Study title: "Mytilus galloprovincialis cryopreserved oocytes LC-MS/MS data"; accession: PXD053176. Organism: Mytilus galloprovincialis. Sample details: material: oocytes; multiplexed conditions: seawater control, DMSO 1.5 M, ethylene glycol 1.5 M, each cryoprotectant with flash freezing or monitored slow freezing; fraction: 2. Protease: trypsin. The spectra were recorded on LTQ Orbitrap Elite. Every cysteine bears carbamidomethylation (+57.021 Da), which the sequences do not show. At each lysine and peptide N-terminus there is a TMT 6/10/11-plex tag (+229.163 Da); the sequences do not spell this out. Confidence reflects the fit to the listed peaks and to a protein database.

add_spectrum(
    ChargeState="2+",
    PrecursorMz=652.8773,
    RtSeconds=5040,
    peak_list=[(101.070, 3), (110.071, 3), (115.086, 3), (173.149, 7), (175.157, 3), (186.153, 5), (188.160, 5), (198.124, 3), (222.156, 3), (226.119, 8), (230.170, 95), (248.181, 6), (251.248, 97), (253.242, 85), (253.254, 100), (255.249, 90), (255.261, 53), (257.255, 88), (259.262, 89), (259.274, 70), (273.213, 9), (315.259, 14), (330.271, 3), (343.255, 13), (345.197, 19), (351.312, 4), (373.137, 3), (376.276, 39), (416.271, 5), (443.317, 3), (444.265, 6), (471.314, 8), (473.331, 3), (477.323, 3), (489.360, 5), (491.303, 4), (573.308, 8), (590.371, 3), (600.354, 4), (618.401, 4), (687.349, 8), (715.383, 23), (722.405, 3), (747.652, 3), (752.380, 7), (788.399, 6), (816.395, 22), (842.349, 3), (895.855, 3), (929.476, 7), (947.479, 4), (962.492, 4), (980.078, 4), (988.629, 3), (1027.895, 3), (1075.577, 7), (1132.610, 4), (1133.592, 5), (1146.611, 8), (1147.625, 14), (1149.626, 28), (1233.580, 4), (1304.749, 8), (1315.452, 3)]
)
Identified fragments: {"376.276": "y(1) +K", "491.303": "y(2) +D", "590.371": "y(3) +V", "962.492": "y(6) +QED", "343.255": "b(1) +L", "471.314": "b(2) +Q", "600.354": "b(3) +E", "715.383": "b(4) +D", "929.476": "b(6) +VD", "315.259": "a(1)", "443.317": "a(2)", "1304.749": "parent", "101.070": "immonium Q", "230.170": "tag ion"}
Candidate peptides: {"LQEDVDK": "90%"}
PTMs: only the fixed ones | Theoretical neutral mass: 1303.7389 Da | Precursor mass error: +0.9 ppm | Matched intensity: 20%